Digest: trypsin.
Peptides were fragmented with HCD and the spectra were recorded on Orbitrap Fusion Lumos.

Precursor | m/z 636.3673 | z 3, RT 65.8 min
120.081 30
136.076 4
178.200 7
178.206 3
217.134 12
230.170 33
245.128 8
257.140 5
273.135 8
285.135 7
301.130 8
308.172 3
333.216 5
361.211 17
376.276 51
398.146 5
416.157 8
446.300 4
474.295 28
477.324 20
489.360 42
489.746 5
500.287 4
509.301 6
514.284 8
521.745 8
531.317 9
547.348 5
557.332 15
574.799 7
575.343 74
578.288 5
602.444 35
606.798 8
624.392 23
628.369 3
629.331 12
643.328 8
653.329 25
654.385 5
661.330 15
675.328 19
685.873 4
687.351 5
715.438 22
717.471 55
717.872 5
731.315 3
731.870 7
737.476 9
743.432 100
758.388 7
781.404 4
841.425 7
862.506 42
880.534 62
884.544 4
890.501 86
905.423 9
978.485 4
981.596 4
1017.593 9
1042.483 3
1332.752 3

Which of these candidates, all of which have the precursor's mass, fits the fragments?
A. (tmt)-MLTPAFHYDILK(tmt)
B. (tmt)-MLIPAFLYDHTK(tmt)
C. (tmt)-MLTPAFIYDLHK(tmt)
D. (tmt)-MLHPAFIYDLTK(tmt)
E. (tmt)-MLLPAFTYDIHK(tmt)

Choose A, (tmt)-MLTPAFHYDILK(tmt). A count of matched b and y ions gives 15 for A, 4 for B, 9 for C, 5 for D and 3 for E.

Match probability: 99%
Identified fragments: F immonium (120.08) | Y immonium (136.08) | whole tag (230.17) | int(FH-CO) (257.14) | int(HY-CO) (273.14) | int(FH) (285.14) | int(HY) (301.13) | a1 (333.22) | b1 (361.21) | y1 (376.28) | int(HYD) (416.16) | a2 (446.30) | b2 (474.30) | y2 (489.36) | y6 2+ (509.30) | b7 2+ (514.28) | a3 (547.35) | b3-H2O (557.33) | b3 (575.34) | y3 (602.44) | b9 2+ (653.33) | b4-H2O (654.39) | a5 (715.44) | y4 (717.47) | int(PAFHYD) (731.32) | b5 (743.43) | a6 (862.51) | y5 (880.53) | b6 (890.50) | y6 (1017.59) | y9 (1332.75)